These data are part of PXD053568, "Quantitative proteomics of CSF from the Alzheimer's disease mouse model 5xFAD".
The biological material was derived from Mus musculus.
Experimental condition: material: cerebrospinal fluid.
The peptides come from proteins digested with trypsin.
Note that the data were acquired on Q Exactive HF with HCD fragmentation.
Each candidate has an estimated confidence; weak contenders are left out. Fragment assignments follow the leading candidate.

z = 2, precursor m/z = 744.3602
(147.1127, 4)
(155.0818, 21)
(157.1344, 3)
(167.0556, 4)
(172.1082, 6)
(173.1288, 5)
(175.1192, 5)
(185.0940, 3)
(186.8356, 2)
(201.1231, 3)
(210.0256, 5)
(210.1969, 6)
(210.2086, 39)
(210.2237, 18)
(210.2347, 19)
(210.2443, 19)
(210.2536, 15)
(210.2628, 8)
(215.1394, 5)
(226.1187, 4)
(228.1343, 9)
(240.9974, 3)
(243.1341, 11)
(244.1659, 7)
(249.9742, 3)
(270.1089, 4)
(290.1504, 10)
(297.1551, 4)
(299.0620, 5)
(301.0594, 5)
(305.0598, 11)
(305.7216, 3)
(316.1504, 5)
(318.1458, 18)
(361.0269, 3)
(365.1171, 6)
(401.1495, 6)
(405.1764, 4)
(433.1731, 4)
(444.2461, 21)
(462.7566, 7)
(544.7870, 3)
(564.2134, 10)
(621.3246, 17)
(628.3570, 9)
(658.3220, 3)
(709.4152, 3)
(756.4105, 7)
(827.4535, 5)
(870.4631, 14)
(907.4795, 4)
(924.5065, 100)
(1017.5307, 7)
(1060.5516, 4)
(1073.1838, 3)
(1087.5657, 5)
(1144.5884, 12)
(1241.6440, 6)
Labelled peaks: y1+ 175.1192, y5+ 628.3570, y6+ 756.4105, y7+ 827.4535, y8+ 924.5065, y8++ 462.7566, y9+ 1087.5657, y10+ 1144.5884, y11+ 1241.6440, y11++ 621.3246, b4+ 401.1495, b5+ 564.2134, y8-NH3+ 907.4795, internal DPG 270.1089, internal PAQ 297.1551, internal PGY 318.1458, internal DPGY 433.1731
Putative peptide: MDPGYPAQGPLWR (confident)
Modifications: none
Elemental formula: C68H98N18O18S
Bonds covered: 8 of 12
Protein match: Matrix metalloproteinase-17 (Mmp17, Q9R0S3)
Order not fixed by the main ion series: M1-D2, G9-W12